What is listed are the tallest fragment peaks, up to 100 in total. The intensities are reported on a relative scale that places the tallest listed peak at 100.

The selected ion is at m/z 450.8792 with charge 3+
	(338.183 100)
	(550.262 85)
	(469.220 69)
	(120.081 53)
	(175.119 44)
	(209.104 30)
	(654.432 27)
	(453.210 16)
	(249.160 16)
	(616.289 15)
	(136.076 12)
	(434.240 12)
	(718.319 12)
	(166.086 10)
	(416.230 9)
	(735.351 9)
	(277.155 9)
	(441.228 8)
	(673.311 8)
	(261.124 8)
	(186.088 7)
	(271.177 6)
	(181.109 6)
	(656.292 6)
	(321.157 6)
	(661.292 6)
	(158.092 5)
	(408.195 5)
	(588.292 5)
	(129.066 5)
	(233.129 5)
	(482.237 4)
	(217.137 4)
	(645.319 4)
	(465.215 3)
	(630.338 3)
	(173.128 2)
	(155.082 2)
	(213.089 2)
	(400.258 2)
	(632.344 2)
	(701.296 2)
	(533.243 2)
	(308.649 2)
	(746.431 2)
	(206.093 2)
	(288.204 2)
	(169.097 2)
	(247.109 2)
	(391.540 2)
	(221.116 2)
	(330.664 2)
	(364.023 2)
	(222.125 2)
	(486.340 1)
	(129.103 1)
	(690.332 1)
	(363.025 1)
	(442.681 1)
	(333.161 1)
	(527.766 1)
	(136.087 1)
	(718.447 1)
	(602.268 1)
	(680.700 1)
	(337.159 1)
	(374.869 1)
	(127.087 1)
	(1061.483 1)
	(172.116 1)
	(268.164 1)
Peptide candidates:
  HAPYFGQPDYR: 99%
Mods: none | Calculated mass: 1349.6153 Da | Precursor mass error: +0.4 ppm | Matched intensity: 77% | Cleavages seen: 8 of 10 | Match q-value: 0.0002 | Neutral mass: 1349.616 Da | Stretches of unproven order: H1-A2, P3-Y4
Peak assignments: 338.183 = y2 | 550.262 = y4 | 469.220 = b4 | 120.081 = imm F | 175.119 = y1 | 209.104 = b2 | 453.210 = y3 | 616.289 = b5 | 136.076 = imm Y | 718.319 = y6-NH3 | 735.351 = y6 | 441.228 = a4 | 673.311 = b6 | 261.124 = internal PY | 186.088 = internal GQ | 181.109 = a2 | 321.157 = y2-NH3 | 661.292 = y5-NH3 | 158.092 = y1-NH3 | 408.195 = internal PYF | 588.292 = a5 | 233.129 = internal PY-CO | 645.319 = a6 | 465.215 = internal PYFG | 213.089 = internal PD | 308.649 = b5(2+) | 169.097 = internal AP | 337.159 = b6(2+)

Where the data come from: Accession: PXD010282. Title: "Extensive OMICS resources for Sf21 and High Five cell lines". Species in the dataset: Spodoptera frugiperda and Trichoplusia ni. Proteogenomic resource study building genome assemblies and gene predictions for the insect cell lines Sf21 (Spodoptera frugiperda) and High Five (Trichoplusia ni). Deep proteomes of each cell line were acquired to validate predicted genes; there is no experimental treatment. Experimental condition: strain: High Five; material: cells; extract: tryptic peptides, high pH reversed-phase prefractionated; method: MaxQuant Andromeda peak list, HCD FTMS. Digestion enzyme: trypsin. Fragments with a clear isotope pattern were recalculated as singly charged ions.